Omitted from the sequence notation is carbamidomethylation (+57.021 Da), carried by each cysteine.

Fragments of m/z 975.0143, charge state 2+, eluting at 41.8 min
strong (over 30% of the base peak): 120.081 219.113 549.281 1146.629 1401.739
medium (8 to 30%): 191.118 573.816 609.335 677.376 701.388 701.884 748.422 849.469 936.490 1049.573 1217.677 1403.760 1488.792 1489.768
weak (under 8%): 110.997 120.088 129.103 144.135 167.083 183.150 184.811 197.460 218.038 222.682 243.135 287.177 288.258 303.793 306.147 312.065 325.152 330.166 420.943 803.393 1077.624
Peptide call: FALESPSAPISTAKPNYR - high
Chemical formula: C88H137N23O27
Monoisotopic mass: 1948.0054 Da
Error: +4.4 ppm
Explained intensity: 81%
Source protein: Pro-interleukin-16 (IL16, Q14005)
Location: 334-351
Species: Homo sapiens
Observed mass: 1948.014 Da
Order not fixed by the main ion series: F1-A2, L3-E4, P6-S7, P15-R18
Marked peaks: 120.081 -> imm(F); 191.118 -> a(2); 219.113 -> b(2); 243.135 -> internal-LE; 330.166 -> internal-LES; 549.281 -> y(4); 573.816 -> y(10)(2+); 609.335 -> y(11)(2+); 677.376 -> y(5); 701.388 -> y(13)(2+); 701.884 -> y(13)(2+) isotope; 748.422 -> y(6); 803.393 -> b(8); 849.469 -> y(7); 936.490 -> y(8); 1049.573 -> y(9); 1146.629 -> y(10); 1217.677 -> y(11); 1401.739 -> y(13); 1488.792 -> y(14)

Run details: Sample species: Homo sapiens. Fragmentation = HCD.